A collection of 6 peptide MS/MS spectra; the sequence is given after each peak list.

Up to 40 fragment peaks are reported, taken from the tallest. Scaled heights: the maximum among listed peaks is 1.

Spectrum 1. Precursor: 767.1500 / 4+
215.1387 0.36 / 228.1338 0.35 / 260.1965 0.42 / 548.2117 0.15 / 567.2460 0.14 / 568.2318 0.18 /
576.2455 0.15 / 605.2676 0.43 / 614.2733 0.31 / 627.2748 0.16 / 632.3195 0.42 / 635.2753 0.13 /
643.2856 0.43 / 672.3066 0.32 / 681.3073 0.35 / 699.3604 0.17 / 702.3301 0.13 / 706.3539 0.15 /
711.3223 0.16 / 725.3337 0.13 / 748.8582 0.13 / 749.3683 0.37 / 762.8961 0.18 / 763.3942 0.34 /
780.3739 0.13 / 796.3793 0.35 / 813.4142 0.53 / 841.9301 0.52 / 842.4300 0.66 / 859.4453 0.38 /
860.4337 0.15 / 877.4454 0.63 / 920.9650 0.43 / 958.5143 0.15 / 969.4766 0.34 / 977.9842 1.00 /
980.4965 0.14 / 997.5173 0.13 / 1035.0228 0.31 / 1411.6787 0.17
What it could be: {"TIQENLNLALNSASAIGC(+57.02)HVVNIGAEDLK as its M+1 isotope": "probable, 90%"}
Marked peaks: y19++ (977.9842) | y8-NH3 (842.4300) | y17++ (877.4454) | b7 (813.4142) | y16++ (841.9301) | y18++ (920.9650) | y6 (632.3195) | y2 (260.1965) | y8 (859.4453) | b2 (215.1387) | b7-NH3 (796.3793) | NL internal (228.1338) | y19-NH3++ (969.4766) | y14++ isotope (763.3942) | y14++ (762.8961) | b6 (699.3604) | y13 (1411.6787) | y13++ (706.3539) | y9 (958.5143) | b9-NH3 (980.4965) | b9 (997.5173)

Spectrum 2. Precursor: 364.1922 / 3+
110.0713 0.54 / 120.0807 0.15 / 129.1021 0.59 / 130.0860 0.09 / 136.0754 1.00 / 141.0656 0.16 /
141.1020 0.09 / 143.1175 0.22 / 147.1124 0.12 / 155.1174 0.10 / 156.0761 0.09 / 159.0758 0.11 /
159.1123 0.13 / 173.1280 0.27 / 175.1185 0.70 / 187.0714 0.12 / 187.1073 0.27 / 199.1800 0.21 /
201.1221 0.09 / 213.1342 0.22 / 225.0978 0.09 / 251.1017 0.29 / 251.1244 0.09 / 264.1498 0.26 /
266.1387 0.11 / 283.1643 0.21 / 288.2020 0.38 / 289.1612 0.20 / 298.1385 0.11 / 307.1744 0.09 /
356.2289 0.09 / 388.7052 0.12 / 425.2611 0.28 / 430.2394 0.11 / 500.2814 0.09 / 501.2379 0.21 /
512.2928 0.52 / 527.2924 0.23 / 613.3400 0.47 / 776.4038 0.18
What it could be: {"KADYTSHLR": "secure, 99%"}
Marked peaks: immonium Y (136.0754) | y1 (175.1185) | immonium H (110.0713) | y4 (512.2928) | y5 (613.3400) | y2 (288.2020) | y3 (425.2611) | y3++ (213.1342) | y6 (776.4038) | AD internal (187.0714) | y6++ (388.7052) | b3-NH3 (298.1385) | AD-CO internal (159.0758) | SH internal (225.0978) | y5++ (307.1744)

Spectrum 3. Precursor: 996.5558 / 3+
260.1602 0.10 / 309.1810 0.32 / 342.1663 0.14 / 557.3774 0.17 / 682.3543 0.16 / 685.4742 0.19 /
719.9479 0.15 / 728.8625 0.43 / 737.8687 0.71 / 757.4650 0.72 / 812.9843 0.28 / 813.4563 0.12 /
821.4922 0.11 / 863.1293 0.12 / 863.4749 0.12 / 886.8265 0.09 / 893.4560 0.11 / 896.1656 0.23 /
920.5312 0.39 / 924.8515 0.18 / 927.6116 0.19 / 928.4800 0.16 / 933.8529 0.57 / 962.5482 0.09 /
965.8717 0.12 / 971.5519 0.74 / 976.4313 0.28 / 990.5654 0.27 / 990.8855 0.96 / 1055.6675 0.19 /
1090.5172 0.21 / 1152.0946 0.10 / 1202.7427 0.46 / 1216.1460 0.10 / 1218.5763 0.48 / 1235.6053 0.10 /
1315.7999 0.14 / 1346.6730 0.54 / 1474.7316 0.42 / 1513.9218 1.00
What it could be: {"(+42.01)-ADIQTERAYQKQPTIFQNKKRVLLG": "probable, 90%"}
Marked peaks: y13 (1513.9218) | prec-NH3+++ (990.8855) | y13++ (757.4650) | b12++ (737.8687) | b11 (1346.6730) | b10 (1218.5763) | y10 (1202.7427) | b12-H2O++ (728.8625) | b12 (1474.7316) | y23+++ (920.5312) | y14-NH3++ (812.9843) | b9 (1090.5172) | y9 (1055.6675) | y8 (927.6116) | y6 (685.4742) | y5 (557.3774) | b3 (342.1663) | y14++ (821.4922) | b15++ (893.4560) | b19++ (1152.0946) | b20++ (1216.1460)

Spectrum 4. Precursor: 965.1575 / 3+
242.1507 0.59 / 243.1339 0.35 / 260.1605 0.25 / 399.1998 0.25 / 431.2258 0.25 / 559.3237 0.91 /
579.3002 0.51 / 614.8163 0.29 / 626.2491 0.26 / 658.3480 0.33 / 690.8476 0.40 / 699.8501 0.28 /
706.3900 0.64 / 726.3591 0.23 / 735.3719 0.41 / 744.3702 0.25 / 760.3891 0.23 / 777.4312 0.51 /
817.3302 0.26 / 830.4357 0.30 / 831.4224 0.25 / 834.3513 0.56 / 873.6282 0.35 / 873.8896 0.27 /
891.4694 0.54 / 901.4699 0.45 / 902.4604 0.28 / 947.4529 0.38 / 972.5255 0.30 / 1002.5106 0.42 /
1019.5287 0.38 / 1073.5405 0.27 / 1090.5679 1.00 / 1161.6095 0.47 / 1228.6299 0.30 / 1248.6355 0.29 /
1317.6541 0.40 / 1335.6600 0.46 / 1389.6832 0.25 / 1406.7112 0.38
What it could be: {"SNKTVQTAAANAASTAASSAAQNAFKGNQI": "secure, 99%"}
Marked peaks: y10 (1090.5679) | y5 (559.3237) | y6 (706.3900) | y2-H2O (242.1507) | y8 (891.4694) | y7 (777.4312) | b12++ (579.3002) | y11 (1161.6095) | y13 (1335.6600) | b9 (901.4699) | y9-NH3 (1002.5106) | b16-H2O++ (735.3719) | b28++ (1317.6541) | y9 (1019.5287) | y14 (1406.7112) | y2-NH3 (243.1339) | b6 (658.3480) | b13 (1228.6299) | b8 (830.4357) | b10 (972.5255) | b13++ (614.8163) | y12 (1248.6355) | b20++ (902.4604) | b15-H2O++ (699.8501) | y10-NH3 (1073.5405) | y2 (260.1605) | b4 (431.2258) | y14-NH3 (1389.6832) | b16++ (744.3702) | y7-NH3 (760.3891)

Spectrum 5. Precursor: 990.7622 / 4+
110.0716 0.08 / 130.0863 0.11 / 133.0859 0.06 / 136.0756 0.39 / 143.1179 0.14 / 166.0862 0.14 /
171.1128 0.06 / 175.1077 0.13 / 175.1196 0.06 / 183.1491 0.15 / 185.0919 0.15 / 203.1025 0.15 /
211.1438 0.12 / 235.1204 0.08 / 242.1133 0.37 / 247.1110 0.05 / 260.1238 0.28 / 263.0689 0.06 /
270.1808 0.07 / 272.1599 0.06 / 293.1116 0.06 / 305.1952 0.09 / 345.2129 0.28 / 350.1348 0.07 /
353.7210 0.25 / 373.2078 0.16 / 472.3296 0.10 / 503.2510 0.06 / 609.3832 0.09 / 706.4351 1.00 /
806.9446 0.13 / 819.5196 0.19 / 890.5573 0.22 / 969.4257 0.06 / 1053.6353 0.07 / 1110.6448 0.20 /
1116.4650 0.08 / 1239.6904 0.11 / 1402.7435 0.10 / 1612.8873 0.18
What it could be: {"(+42.01)-SLYASGRTTGIVMDSGDGVTHTVPIYEGYALPHAILR": "probable, 90%"}
Marked peaks: y6 (706.4351) | immonium Y (136.0756) | TTG-H2O internal (242.1133) | y6-NH3++ (345.2129) | TTG internal (260.1238) | y6++ (353.7210) | y8 (890.5573) | y10 (1110.6448) | y7 (819.5196) | y14 (1612.8873) | TTGI internal (373.2078) | PI-CO internal (183.1491) | TT internal (203.1025) | TT-H2O internal (185.0919) | GI-CO internal (143.1179) | TT-CO internal (175.1077) | y14++ (806.9446) | PI internal (211.1438) | y11 (1239.6904) | y12 (1402.7435) | y4 (472.3296) | y5++ (305.1952) | y5 (609.3832) | immonium H (110.0716) | PH internal (235.1204) | YEG internal (350.1348) | GIV internal (270.1808) | YE internal (293.1116) | y1 (175.1196) | PIYE internal (503.2510) | GI internal (171.1128) | TGI internal (272.1599)

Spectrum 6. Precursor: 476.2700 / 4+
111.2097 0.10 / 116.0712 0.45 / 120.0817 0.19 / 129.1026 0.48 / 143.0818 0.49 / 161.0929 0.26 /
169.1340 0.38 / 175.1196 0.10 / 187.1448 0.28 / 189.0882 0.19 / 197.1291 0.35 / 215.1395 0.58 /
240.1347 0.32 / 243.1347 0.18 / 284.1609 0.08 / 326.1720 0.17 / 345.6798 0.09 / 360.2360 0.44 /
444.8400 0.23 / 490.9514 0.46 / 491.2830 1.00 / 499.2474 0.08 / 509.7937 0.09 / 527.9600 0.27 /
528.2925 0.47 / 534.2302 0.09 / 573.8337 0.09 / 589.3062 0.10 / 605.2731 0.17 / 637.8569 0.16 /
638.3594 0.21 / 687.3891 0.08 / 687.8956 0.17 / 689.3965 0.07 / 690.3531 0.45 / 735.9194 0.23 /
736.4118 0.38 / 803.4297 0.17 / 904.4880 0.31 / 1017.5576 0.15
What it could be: {"(+42.01)-KSTGKVNKITITNDKGR": "probable, 90%"}
Marked peaks: b9-NH3++ (491.2830) | y6 (690.3531) | y3 (360.2360) | b2-H2O (240.1347) | y8 (904.4880) | y7 (803.4297) | y9 (1017.5576) | y1 (175.1196) | y5 (589.3062) | y6++ (345.6798)

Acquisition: The origin of the sample is Homo sapiens. The experiment used HCD for fragmentation.